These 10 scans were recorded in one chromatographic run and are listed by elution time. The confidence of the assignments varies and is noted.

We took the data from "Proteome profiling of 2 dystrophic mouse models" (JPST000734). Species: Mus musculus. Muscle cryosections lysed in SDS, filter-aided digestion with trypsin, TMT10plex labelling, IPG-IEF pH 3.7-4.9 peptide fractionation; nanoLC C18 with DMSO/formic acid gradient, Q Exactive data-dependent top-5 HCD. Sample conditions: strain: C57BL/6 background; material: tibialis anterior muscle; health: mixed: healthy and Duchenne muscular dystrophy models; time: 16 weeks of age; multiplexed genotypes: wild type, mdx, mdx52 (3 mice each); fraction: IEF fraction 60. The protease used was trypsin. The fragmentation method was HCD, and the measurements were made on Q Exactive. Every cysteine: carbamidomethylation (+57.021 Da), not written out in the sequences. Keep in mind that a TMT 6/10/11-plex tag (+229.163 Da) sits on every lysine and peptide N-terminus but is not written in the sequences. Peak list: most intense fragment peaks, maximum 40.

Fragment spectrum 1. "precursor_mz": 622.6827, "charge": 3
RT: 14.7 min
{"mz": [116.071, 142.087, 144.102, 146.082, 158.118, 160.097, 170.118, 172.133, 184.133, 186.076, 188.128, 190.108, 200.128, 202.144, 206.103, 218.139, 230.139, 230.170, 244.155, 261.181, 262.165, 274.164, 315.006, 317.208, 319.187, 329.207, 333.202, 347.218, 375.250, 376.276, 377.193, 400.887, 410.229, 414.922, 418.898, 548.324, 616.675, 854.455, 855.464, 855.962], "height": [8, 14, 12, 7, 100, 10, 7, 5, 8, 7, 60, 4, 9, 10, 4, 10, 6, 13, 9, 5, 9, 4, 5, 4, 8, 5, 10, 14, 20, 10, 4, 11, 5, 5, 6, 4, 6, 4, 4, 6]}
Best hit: ESGKADRDGDK selected as M+1 (confidence 45%)
Marked peaks:
tag ion: 230.170
y1: 376.276
precursor-NH3 3+: 616.675
y5 2+: 410.229
y3: 548.324

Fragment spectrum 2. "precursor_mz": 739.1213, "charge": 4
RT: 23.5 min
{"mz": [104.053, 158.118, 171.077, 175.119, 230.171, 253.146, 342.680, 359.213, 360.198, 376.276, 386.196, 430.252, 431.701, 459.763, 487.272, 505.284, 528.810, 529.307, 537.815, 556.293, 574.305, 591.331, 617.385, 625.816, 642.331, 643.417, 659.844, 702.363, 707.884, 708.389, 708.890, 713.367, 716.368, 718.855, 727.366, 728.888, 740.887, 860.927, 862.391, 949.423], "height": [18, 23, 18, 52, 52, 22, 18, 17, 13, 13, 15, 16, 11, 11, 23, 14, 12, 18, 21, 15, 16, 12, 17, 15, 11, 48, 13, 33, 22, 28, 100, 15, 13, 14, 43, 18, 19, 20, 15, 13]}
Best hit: AEGSQCSSENVVPSTDKPN[Deamidated]SSRR selected as M+2 (confidence 90%)
Formula: C113[13C]8H201N35[15N]2O46S; Calculated mass: 2950.4456 Da; Protein: Alpha-protein kinase 3 (Alpk3, Q924C5); Residues: 336-358
Marked peaks:
y1: 175.119
tag ion: 230.171
b5: 702.363
b3: 487.272
y4 2+: 253.146
y7 2+: 537.815
y11-H2O 2+: 728.888
y7-NH3 2+: 529.307
b4: 574.305
b2: 430.252
b6: 862.391
b4-H2O: 556.293
y4: 505.284
b7: 949.423
y7-H2O 2+: 528.810

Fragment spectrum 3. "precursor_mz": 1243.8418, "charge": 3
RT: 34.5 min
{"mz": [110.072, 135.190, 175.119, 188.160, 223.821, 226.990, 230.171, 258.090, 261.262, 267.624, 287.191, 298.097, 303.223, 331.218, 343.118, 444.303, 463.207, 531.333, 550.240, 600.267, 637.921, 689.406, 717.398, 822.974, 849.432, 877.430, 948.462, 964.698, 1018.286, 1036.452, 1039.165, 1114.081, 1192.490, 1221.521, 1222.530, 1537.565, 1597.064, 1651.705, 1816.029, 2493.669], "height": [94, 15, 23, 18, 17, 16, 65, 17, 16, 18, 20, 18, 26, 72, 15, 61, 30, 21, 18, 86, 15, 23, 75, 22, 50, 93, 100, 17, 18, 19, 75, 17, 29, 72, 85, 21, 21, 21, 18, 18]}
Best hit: TLSGECAPCDCN[Deamidated]GNSHECLDGSGFCLHCQR selected as M+1 (confidence 50%) / TLSGECAPCDCNGNSHECLDGSGFCLHCQR selected as M+2 (confidence 30%) / TLSGECAPCDCNGN[Deamidated]SHECLDGSGFCLHCQR selected as M+1 (confidence 10%)
A deamidated peptide is hard to tell from a heavier isotope of the unmodified one.
Protein: Laminin subunit alpha-4 (Lama4, P97927); Residues: 74-103
Marked peaks for the leading candidate:
b7: 948.462
immonium H: 110.072
b6: 877.430
y4: 600.267
y10 M+1: 1222.530
b5: 717.398
b1: 331.218
y10: 1221.521
tag ion: 230.171
b2: 444.303
a6: 849.432
y3: 463.207
a1: 303.223
a5: 689.406
y1: 175.119
b3: 531.333
internal-HC: 298.097
internal-PC: 258.090

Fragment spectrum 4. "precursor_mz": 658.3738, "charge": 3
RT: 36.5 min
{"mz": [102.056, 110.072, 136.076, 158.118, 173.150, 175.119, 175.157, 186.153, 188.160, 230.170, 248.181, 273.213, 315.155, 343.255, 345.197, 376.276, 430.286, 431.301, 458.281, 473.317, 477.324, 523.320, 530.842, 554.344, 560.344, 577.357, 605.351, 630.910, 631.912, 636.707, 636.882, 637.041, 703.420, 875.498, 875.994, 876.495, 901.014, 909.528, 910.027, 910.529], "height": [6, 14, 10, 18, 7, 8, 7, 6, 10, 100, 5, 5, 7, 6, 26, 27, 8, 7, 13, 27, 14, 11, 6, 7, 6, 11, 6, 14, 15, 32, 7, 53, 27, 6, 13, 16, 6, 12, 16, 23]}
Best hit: DIFM[Oxidation]TEEQKK selected as M+1 (confidence 99%)
Formula: C79[13C]12H149N16[15N]3O26S; Calculated mass: 1971.0955 Da
Marked peaks:
tag ion: 230.170
precursor-CH4SO 3+ M+1: 637.041
precursor-CH4SO 3+: 636.707
y1: 376.276
b1: 345.197
b2: 458.281
a3: 577.357
a2: 430.286
y3 2+: 431.301
immonium E: 102.056
b3: 605.351
y5 2+: 560.344

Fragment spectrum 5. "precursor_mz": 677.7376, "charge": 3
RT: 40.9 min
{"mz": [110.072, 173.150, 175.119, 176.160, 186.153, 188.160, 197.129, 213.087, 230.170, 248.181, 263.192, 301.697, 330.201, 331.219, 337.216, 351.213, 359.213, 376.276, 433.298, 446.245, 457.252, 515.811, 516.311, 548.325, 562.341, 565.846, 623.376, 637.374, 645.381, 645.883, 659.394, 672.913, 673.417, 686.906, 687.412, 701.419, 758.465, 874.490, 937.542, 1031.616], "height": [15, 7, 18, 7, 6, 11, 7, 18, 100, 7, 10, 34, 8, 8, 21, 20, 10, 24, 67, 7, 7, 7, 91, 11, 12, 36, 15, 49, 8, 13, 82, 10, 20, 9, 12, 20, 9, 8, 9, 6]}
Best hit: ESLKDVE[Methyl]VPEGK (confidence 90%)
Formula: C82[13C]12H158N17[15N]3O28; Calculated mass: 2030.1868 Da; Mass error: +2.0 ppm; Protein: Obscurin (Obscn, A2AAJ9); Residues: 3621-3632
Marked peaks:
tag ion: 230.170
b5 2+: 516.311
y4: 659.394
y2: 433.298
b7 2+: 637.374
b6 2+: 565.846
y1: 376.276
y3: 562.341
b8 2+ M+1: 687.412
b1: 359.213
y5: 758.465
b8 2+: 686.906
y4 2+: 330.201
a1: 331.219
internal-VP: 197.129
b2: 446.245
b5: 1031.616

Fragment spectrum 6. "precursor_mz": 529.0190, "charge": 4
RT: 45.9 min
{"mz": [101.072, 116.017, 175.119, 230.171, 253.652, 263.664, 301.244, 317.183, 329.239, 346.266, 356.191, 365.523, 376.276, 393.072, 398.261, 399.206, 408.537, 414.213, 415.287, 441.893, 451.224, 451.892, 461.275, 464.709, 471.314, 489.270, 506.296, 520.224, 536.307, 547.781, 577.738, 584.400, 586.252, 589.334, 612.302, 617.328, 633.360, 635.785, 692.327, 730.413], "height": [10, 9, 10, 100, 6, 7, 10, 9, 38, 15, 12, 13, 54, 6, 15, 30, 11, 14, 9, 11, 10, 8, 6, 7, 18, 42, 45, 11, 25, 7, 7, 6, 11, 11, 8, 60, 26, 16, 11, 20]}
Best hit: VCQLLVNEQEPCK plus a calcium ion in place of two protons (+37.947 Da), site not determined (confidence 90%)
Protein: Ubiquitin carboxyl-terminal hydrolase 47 (Usp47, Q8BY87); Residues: 1128-1140
Marked peaks:
tag ion: 230.171
b3: 617.328
y1: 376.276
b2: 489.270
b1: 329.239
y3: 633.360
y2: 536.307
b4: 730.413
y8 2+: 635.785
y7 2+: 586.252
y6-H2O 2+: 520.224
a3: 589.334
y9 2+: 692.327
a1: 301.244
immonium Q: 101.072
y3 2+: 317.183
y7-NH3 2+: 577.738
a2: 461.275

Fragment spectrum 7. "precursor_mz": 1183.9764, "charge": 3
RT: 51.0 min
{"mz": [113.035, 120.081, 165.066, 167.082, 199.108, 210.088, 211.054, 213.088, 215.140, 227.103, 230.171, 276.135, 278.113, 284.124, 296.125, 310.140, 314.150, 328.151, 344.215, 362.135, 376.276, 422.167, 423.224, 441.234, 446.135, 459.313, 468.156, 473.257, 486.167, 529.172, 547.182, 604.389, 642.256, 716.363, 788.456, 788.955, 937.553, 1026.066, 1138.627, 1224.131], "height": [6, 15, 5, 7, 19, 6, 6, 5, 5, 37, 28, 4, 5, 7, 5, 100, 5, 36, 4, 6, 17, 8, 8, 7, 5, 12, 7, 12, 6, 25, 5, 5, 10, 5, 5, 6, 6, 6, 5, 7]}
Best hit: NEITLQW[Trp->Kynurenin]TKPVYDGGSM[Oxidation]ITGYIVEK (confidence 35%)
Marked peaks:
tag ion: 230.171
y1: 376.276
b2: 473.257
b9 2+: 788.955
b13 2+: 1026.066
y6: 937.553
y3: 604.389
b1: 344.215

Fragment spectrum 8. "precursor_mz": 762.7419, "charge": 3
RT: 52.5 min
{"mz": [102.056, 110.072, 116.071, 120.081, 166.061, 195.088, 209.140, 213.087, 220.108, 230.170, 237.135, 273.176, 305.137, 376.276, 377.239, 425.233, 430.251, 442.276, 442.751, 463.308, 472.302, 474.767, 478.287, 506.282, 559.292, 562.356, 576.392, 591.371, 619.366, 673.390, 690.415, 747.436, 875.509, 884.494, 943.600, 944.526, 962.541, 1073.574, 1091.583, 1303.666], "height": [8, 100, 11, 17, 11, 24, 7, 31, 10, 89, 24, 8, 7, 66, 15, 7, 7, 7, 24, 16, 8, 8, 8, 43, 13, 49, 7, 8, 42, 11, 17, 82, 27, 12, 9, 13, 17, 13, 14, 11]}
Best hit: FEIE[Methyl]LSEPDVHGQWK (confidence 90%)
Formula: C100[13C]8H162N22[15N]2O30; Calculated mass: 2285.2098 Da; Mass error: -2.6 ppm; Protein: Titin (Ttn, A2ASS6); Residues: 13559-13573
Marked peaks:
immonium H: 110.072
tag ion: 230.170
y4: 747.436
y1: 376.276
y2: 562.356
b2: 506.282
b3: 619.366
internal-PD: 213.087
b5: 875.509
internal-HG: 195.088
internal-VH: 237.135
y5 2+: 442.751
b6: 962.541
y3: 690.415
immonium F: 120.081
b1: 377.239
b7: 1091.583
b6-H2O: 944.526
b7-H2O: 1073.574
y5: 884.494
b9: 1303.666
y3-NH3: 673.390
a3: 591.371
immonium E: 102.056
a2: 478.287
internal-VH-CO: 209.140

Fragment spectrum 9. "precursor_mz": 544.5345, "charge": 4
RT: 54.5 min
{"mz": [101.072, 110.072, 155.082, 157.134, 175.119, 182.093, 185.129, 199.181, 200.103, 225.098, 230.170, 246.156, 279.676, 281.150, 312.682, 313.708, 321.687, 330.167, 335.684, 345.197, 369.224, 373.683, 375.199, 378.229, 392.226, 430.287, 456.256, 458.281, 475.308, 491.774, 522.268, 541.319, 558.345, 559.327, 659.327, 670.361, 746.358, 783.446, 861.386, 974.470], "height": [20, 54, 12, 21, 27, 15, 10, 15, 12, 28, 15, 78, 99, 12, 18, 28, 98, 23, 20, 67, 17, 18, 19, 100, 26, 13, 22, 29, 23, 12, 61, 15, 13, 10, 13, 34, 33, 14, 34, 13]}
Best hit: DVPELSQHM[Oxidation]QESTAK selected as M+1 (confidence 30%)
Marked peaks:
b1: 345.197
immonium H: 110.072
b4: 670.361
immonium Q: 101.072
tag ion: 230.170
b3: 541.319
b5: 783.446
y2-NH3: 430.287

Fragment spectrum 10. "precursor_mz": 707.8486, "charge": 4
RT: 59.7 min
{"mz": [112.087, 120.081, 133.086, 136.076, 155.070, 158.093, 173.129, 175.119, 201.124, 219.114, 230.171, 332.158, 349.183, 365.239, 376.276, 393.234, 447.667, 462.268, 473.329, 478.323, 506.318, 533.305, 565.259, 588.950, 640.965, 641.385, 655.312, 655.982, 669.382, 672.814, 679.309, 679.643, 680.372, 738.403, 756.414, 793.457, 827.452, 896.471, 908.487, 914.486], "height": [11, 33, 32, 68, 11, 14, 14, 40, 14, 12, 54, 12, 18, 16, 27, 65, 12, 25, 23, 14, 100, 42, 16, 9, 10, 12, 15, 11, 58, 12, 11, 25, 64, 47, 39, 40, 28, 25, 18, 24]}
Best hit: YLYSASIDLNDGNVQDIFALSSR plus a potassium ion in place of a proton (+37.956 Da), site not determined (confidence 90%)
Protein: Kelch-like protein 41 (Klhl41, A2AUC9); Residues: 90-112
Marked peaks:
b2: 506.318
immonium Y: 136.076
b1: 393.234
y6: 680.372
b3: 669.382
tag ion: 230.171
b4-H2O: 738.403
y5: 533.305
y1: 175.119
y7: 793.457
b4: 756.414
immonium F: 120.081
b5: 827.452
y4: 462.268
b6-H2O: 896.471
b6: 914.486
y3: 349.183
y8: 908.487
a1: 365.239
internal-SI-CO: 173.129
internal-SI: 201.124
a2: 478.323
y1-NH3: 158.093
a3: 641.385
internal-FA: 219.114
y3-NH3: 332.158
immonium R-NH3: 112.087